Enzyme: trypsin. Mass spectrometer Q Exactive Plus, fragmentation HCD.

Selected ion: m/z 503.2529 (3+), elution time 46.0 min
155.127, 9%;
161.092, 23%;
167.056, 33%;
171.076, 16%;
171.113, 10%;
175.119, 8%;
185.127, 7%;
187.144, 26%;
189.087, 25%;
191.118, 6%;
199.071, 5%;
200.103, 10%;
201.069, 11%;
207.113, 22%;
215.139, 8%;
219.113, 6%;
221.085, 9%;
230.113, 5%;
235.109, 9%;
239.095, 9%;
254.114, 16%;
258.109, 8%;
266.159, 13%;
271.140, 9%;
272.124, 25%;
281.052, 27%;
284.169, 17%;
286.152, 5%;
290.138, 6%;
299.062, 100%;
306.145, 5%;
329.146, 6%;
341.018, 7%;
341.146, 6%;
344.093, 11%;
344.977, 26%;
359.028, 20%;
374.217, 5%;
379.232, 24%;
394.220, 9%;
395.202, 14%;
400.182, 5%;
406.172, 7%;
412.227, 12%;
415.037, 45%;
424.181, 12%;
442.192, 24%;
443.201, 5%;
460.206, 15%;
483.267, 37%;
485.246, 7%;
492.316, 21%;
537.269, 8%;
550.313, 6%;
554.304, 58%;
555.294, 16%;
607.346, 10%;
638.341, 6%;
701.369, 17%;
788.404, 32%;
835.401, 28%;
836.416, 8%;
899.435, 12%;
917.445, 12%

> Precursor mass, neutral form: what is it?
1506.737 Da, i.e. (m/z − 1.00728) × 3.

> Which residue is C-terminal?
K (lysine).

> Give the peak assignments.
155.127	y1
284.169	y2
412.227	y3
483.267	y4
554.304	y5
701.369	y6
788.404	y7
917.445	y8
189.087	b2
290.138	b3
266.159	y2-H2O
394.220	y3-H2O
395.202	y3-NH3
899.435	y8-H2O
171.076	b2-H2O
272.124	b3-H2O
460.206	b5-H2O
161.092	a2
271.140	internal AAQ
306.145	internal SFA
329.146	internal AQE
400.182	internal AAQE

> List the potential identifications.
STTSTIESFAAQEK[Label:13C(6)15N(2)]
Certainty: 99%

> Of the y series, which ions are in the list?
y1, y2, y3, y4, y5, y6, y7 and y8.